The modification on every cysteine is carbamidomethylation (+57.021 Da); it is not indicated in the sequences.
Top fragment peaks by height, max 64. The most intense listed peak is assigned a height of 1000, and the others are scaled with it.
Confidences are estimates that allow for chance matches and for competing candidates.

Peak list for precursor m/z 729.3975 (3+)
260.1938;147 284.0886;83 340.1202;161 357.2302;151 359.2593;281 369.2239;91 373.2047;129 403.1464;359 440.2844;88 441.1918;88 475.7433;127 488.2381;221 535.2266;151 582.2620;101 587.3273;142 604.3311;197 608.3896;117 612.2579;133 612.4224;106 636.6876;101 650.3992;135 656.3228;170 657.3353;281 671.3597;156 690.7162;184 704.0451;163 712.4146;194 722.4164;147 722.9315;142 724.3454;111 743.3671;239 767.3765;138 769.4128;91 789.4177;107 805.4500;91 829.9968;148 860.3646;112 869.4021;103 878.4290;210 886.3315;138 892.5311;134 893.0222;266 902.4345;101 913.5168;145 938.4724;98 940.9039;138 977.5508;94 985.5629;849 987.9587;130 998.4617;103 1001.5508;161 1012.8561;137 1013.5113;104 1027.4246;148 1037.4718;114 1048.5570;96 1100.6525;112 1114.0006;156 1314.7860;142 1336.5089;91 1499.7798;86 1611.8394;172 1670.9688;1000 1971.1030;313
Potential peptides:
1. SEGELNLETLEEKEIIVIK (0.90)
Elemental formula: C96H164N22O35
Precursor mass error: -1.0 ppm
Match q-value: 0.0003
Protein: A-kinase anchor protein 4 (Akap4, Q60662)
Protein positions: 65-83
Species: Mus musculus
Residues the ladder does not order: S1-E2, G3-E4, N6-L7, T9-L10, E11-I16, I18-K19
Explained peaks: [(1670.9688, "y14"), (985.5629, "y17 2+"), (403.1464, "b4"), (359.2593, "y3"), (743.3671, "b7"), (260.1938, "y2"), (722.4164, "y12 2+"), (1314.7860, "y11"), (892.5311, "y15 2+"), (612.2579, "b6-H2O"), (1100.6525, "y9")]

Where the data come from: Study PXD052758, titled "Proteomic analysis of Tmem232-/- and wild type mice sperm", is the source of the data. Sample organism: Mus musculus. Recorded for this sample: material: sperm from caudal epididymis; time: 8 weeks old; multiplexed genotypes: Tmem232 knockout and wild type. The protein sample was treated with trypsin for digestion. MS used: timsTOF Pro. Fragments with a clear isotope pattern were recalculated as singly charged ions.